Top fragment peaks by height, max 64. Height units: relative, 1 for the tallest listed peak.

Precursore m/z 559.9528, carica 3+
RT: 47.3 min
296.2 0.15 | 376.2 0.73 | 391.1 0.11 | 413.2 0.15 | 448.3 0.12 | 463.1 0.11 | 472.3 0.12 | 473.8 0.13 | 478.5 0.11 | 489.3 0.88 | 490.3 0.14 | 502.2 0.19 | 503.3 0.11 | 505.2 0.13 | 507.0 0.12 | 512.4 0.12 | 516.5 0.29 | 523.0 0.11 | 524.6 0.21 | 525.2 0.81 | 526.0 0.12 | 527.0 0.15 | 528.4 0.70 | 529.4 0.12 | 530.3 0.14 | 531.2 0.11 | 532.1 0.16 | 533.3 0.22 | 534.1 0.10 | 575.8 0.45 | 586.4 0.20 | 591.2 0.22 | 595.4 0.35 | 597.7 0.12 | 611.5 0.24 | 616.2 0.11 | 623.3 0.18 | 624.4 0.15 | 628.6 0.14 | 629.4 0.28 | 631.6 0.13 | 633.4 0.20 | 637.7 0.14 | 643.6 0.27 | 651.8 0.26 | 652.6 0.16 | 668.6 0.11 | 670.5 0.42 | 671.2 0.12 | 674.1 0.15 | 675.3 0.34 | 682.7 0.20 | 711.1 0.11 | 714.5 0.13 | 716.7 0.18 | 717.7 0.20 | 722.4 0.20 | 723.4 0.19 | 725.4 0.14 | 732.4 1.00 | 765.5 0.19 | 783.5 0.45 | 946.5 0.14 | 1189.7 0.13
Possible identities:
1) LTVVDTPGYGDAINSR (99%)
Theoretical neutral mass: 1676.8370 Da
Mass error: -0.2 ppm
Explained intensity: 54%
Measured neutral mass: 1676.837 Da
Order not fixed by the main ion series: L1-V4, P7-G8, D11-A12, N14-R16
Fragment assignments:
m/z 376.2: y3
m/z 413.2: b4
m/z 448.3: y8++
m/z 472.3: y4-NH3
m/z 473.8: b9++
m/z 489.3: y4
m/z 490.3: y4 M+1
m/z 502.2: b10++
m/z 525.2: y10++
m/z 528.4: b5
m/z 529.4: b5 M+1
m/z 575.8: y11++
m/z 586.4: b12-H2O++
m/z 595.4: b12++
m/z 629.4: b6
m/z 633.4: y12++
m/z 651.8: b13++
m/z 675.3: y6
m/z 732.4: y7
m/z 783.5: b8
m/z 946.5: b9
m/z 1189.7: b12

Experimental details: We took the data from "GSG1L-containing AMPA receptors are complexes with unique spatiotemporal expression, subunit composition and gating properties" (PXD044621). Sample: Rattus norvegicus. The digestion used trypsin. The instrument used was LTQ Orbitrap Elite. Fragments were measured at unit resolution, so match them within 0.5 m/z.